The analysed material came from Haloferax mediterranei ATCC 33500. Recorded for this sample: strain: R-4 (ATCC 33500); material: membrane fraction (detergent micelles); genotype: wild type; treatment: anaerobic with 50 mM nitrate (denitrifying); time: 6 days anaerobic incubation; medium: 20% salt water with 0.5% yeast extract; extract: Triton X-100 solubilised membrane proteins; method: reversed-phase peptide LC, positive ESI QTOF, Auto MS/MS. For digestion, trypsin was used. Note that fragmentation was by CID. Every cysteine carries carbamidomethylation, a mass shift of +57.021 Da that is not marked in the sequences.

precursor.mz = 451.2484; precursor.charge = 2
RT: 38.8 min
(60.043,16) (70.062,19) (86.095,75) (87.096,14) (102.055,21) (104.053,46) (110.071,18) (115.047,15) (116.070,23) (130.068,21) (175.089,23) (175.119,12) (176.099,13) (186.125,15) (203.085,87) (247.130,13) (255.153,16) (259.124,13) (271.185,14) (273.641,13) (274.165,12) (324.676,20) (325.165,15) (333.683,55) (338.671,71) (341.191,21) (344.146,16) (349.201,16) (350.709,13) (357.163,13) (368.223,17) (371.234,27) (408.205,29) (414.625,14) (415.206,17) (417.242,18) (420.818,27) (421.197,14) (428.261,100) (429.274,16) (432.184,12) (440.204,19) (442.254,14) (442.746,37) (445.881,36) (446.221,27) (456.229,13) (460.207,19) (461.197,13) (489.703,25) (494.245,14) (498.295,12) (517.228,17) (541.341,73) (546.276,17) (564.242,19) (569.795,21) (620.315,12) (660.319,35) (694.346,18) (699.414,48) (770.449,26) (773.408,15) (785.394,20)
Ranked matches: {"MASALGVPR": "very high, 99%"}
Modified residues: none
Molecular formula: C38H68N12O11S
Monoisotopic mass: 900.4851 Da
Error: -3.2 ppm
Matched intensity: 35%
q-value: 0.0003
Order taken from the database: S3-A4, V7-P8
Assignments: 60.043 imm S, 86.095 imm L/I, 104.053 imm M, 175.089 a2, 175.119 y1, 203.085 b2, 371.234 y3, 428.261 y4, 456.229 b5-H2O, 541.341 y5, 699.414 y7, 770.449 y8